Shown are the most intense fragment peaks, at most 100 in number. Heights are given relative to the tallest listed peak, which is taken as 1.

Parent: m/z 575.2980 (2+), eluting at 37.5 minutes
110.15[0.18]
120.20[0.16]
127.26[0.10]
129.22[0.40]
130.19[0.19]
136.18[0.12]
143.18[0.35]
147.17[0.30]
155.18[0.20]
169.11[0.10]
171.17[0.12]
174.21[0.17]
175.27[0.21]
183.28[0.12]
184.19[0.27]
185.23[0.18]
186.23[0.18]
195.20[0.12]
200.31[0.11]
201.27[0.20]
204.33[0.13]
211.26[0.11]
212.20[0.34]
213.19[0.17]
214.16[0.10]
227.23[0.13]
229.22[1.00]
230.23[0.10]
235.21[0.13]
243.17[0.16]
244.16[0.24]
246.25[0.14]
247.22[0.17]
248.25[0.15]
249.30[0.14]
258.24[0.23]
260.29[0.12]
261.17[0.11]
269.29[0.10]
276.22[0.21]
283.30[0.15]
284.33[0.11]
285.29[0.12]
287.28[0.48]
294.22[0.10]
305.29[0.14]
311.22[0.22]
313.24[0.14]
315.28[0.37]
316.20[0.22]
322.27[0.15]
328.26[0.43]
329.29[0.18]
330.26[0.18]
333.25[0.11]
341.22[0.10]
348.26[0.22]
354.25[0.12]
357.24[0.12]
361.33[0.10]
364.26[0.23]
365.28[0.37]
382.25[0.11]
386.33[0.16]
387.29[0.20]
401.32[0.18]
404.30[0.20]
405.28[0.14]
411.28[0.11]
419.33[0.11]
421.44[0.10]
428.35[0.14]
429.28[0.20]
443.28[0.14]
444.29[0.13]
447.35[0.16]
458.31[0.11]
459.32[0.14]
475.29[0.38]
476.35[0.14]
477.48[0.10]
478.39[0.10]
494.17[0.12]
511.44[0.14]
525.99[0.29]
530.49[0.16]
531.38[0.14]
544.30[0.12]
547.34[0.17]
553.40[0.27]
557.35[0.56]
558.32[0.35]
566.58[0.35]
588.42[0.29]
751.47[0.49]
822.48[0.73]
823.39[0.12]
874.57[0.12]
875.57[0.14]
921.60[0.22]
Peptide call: NNVAYLAQEK - near certain
Elemental formula: C50H80N14O17
Error: -1.0 ppm
Bond coverage: 8 of 9
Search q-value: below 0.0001
Protein: Virion structural protein (SPN3US_0154, G5DEP7)
Location: 283-292
Taxon: Salmonella phage
Precursor neutral mass: 1148.581 Da
Matched peaks: y1 at 147.17; y2 at 276.22; y3 at 404.30; y4 at 475.29; y5 at 588.42; y6 at 751.47; y7 at 822.48; y8 at 921.60; b2 at 229.22; b3 at 328.26; b8 at 874.57; y1-H2O at 129.22; y2-H2O at 258.24; y3-NH3 at 387.29; y4-NH3 at 458.31; b2-NH3 at 212.20; b3-NH3 at 311.22; b4-NH3 at 382.25; b5-H2O at 544.30; precursor-H2O 2+ at 566.58; Y immonium at 136.18; y4 iso1 at 476.35; y7 iso1 at 823.39

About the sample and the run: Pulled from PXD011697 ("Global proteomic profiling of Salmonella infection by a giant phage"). Sample organism: Salmonella phage SPN3US. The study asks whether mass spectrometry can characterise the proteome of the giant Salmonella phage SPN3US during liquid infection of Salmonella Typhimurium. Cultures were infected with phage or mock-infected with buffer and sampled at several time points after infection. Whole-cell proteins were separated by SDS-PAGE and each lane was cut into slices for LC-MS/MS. Sample conditions: material: cells; medium: M9CA medium with glucose. Digest: trypsin. The mass spectrometer was Orbitrap Fusion Lumos. Expect fragment mass errors of up to 0.5 m/z.